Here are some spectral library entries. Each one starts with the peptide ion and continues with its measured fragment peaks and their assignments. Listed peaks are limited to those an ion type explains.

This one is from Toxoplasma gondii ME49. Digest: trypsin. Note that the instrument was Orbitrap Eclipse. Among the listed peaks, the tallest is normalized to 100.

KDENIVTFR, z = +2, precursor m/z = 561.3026
<pre>
m/z=84.080; rel=34; annotation=imm(K-NH3)
m/z=86.096; rel=10; annotation=imm(L/I)
m/z=175.118; rel=18; annotation=y1
m/z=226.118; rel=7; annotation=b2-H2O
m/z=227.102; rel=5; annotation=b2-NH3
m/z=244.129; rel=5; annotation=b2
m/z=355.159; rel=4; annotation=b3-H2O
m/z=359.120; rel=4; annotation=DEN internal
m/z=373.173; rel=5; annotation=b3
m/z=423.235; rel=17; annotation=y3
m/z=470.189; rel=8; annotation=b4-NH3
m/z=522.304; rel=33; annotation=y4
m/z=552.296; rel=5; annotation=parent-H2O++
m/z=552.787; rel=20; annotation=parent-NH3++
m/z=572.305; rel=5; annotation=a5
m/z=583.271; rel=4; annotation=b5-NH3
m/z=600.293; rel=4; annotation=b5
m/z=635.387; rel=17; annotation=y5
m/z=749.431; rel=27; annotation=y6
m/z=860.464; rel=5; annotation=y7-H2O
m/z=878.472; rel=39; annotation=y7
m/z=975.486; rel=4; annotation=y8-H2O
m/z=976.485; rel=5; annotation=y8-H2O iso1
m/z=993.499; rel=100; annotation=y8
</pre>
Estimated confidence: 0.99

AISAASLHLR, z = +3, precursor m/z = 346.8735
<pre>
m/z=86.096; rel=100; annotation=imm(L/I)
m/z=110.071; rel=18; annotation=imm(H)
m/z=115.087; rel=6; annotation=AA-CO internal
m/z=131.081; rel=50; annotation=SA-CO internal
m/z=143.082; rel=3; annotation=AA internal
m/z=157.133; rel=60; annotation=a2
m/z=158.092; rel=6; annotation=y1-NH3
m/z=159.076; rel=31; annotation=SA internal
m/z=175.119; rel=27; annotation=y1
m/z=185.129; rel=9; annotation=b2
m/z=213.135; rel=8; annotation=y3++
m/z=223.155; rel=5; annotation=LH-CO internal
m/z=230.114; rel=6; annotation=SAA internal
m/z=251.150; rel=9; annotation=LH internal
m/z=269.677; rel=3; annotation=y4++
m/z=288.203; rel=11; annotation=y2
m/z=313.193; rel=5; annotation=y5++
m/z=338.183; rel=7; annotation=SLH internal
m/z=348.712; rel=4; annotation=y6++
m/z=408.236; rel=8; annotation=y3-NH3
m/z=409.220; rel=14; annotation=ASLH internal
m/z=425.262; rel=24; annotation=y3
m/z=538.346; rel=13; annotation=y4
m/z=625.378; rel=29; annotation=y5
m/z=679.388; rel=3; annotation=y6-NH3
m/z=696.414; rel=31; annotation=y6
m/z=767.451; rel=4; annotation=y7
</pre>
Estimated confidence: 0.99

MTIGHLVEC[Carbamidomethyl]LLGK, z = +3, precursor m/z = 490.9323
<pre>
m/z=104.052; rel=98; annotation=imm(M)
m/z=110.071; rel=56; annotation=imm(H)
m/z=129.102; rel=51; annotation=y1-H2O
m/z=130.086; rel=24; annotation=y1-NH3
m/z=147.113; rel=38; annotation=y1
m/z=195.087; rel=42; annotation=GH internal
m/z=204.134; rel=100; annotation=y2
m/z=205.100; rel=72; annotation=a2
m/z=227.176; rel=93; annotation=LL internal
m/z=233.096; rel=22; annotation=b2
m/z=308.173; rel=52; annotation=IGH internal
m/z=317.219; rel=37; annotation=y3
m/z=534.800; rel=40; annotation=y9++
m/z=535.302; rel=51; annotation=y9++ iso1
m/z=563.309; rel=66; annotation=y10++
m/z=590.333; rel=21; annotation=y5
m/z=619.851; rel=34; annotation=y11++
m/z=620.357; rel=44; annotation=y11++ iso1
m/z=670.376; rel=47; annotation=y12++
m/z=719.380; rel=61; annotation=y6
m/z=818.446; rel=93; annotation=y7
m/z=931.531; rel=74; annotation=y8
</pre>
Estimated confidence: 0.99

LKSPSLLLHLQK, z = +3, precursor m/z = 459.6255
<pre>
m/z=101.071; rel=7; annotation=imm(Q)
m/z=110.071; rel=10; annotation=imm(H)
m/z=129.102; rel=100; annotation=y1-H2O
m/z=130.086; rel=10; annotation=y1-NH3
m/z=147.113; rel=11; annotation=y1
m/z=242.187; rel=11; annotation=b2
m/z=254.113; rel=7; annotation=SPS-H2O internal
m/z=272.124; rel=8; annotation=SPS internal
m/z=298.176; rel=7; annotation=PSL internal
m/z=364.235; rel=8; annotation=LLH internal
m/z=388.256; rel=13; annotation=y3
m/z=524.831; rel=15; annotation=y9++
m/z=525.318; rel=24; annotation=y4
m/z=638.402; rel=17; annotation=y5
m/z=751.480; rel=22; annotation=y6
m/z=864.566; rel=12; annotation=y7
m/z=951.602; rel=23; annotation=y8
</pre>
Estimated confidence: 0.99

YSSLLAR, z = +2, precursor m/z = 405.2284
<pre>
m/z=86.096; rel=55; annotation=imm(L/I)
m/z=136.075; rel=100; annotation=imm(Y)
m/z=158.092; rel=7; annotation=y1-NH3
m/z=173.128; rel=8; annotation=SL-CO internal
m/z=175.119; rel=26; annotation=y1
m/z=183.113; rel=8; annotation=SL-H2O internal
m/z=201.123; rel=7; annotation=SL internal
m/z=223.108; rel=16; annotation=a2
m/z=229.129; rel=5; annotation=y2-NH3
m/z=233.093; rel=5; annotation=b2-H2O
m/z=246.156; rel=6; annotation=y2
m/z=342.215; rel=5; annotation=y3-NH3
m/z=359.240; rel=11; annotation=y3
m/z=472.323; rel=11; annotation=y4
m/z=559.357; rel=42; annotation=y5
m/z=628.380; rel=5; annotation=y6-H2O
m/z=646.387; rel=45; annotation=y6
</pre>
Estimated confidence: 0.99

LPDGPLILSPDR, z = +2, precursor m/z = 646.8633
<pre>
m/z=173.129; rel=22; annotation=LS-CO internal
m/z=175.119; rel=46; annotation=y1
m/z=183.149; rel=22; annotation=a2
m/z=201.123; rel=28; annotation=LS internal
m/z=213.087; rel=29; annotation=PD internal
m/z=270.109; rel=14; annotation=PDG internal
m/z=474.231; rel=30; annotation=y4
m/z=480.247; rel=15; annotation=b5
m/z=587.315; rel=70; annotation=y5
m/z=590.324; rel=100; annotation=y11++
m/z=593.327; rel=14; annotation=b6
m/z=700.399; rel=34; annotation=y6
m/z=706.416; rel=18; annotation=b7
m/z=910.536; rel=36; annotation=y8
m/z=967.555; rel=85; annotation=y9
m/z=1082.586; rel=90; annotation=y10
m/z=1179.641; rel=21; annotation=y11
</pre>
Estimated confidence: 0.99